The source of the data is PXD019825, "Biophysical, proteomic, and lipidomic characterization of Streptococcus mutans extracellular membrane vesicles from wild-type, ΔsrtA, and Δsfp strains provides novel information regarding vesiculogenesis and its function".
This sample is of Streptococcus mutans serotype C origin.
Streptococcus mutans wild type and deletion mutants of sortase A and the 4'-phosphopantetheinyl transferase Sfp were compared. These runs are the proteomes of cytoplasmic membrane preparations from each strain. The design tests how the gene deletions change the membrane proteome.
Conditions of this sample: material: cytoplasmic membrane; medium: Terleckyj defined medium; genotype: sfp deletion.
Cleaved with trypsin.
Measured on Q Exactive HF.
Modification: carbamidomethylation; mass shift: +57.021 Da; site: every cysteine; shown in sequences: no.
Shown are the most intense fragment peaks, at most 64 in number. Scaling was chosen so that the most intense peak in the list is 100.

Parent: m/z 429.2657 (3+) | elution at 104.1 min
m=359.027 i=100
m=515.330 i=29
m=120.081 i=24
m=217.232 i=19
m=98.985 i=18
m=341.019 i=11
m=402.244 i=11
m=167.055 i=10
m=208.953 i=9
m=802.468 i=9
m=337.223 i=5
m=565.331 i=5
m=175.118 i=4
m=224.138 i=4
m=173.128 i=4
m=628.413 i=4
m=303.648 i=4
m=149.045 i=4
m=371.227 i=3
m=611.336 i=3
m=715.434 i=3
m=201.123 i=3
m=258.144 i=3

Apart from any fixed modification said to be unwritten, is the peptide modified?
None to report.

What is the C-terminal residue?
R = arginine.

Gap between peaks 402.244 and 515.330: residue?
Between the peaks lies a gap of 113.086, matching leucine or isoleucine (L/I), for which the residue mass is 113.084.

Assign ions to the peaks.
m/z 175.118: y1
m/z 402.244: y3
m/z 515.330: y4
m/z 628.413: y5
m/z 715.434: y6
m/z 802.468: y7
m/z 201.123: b2
m/z 258.144: b3
m/z 371.227: b4
m/z 173.128: a2

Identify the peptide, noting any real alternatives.
VTGLISSLLNIR
Conf.: 0.99
Close rivals: none

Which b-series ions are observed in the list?
b2, b3 and b4.

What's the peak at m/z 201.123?
The peak at m/z 201.123 is the ion b2, which here means the first 2 residues (VT), charge 1+.

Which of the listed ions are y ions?
y1, y3, y4, y5, y6 and y7.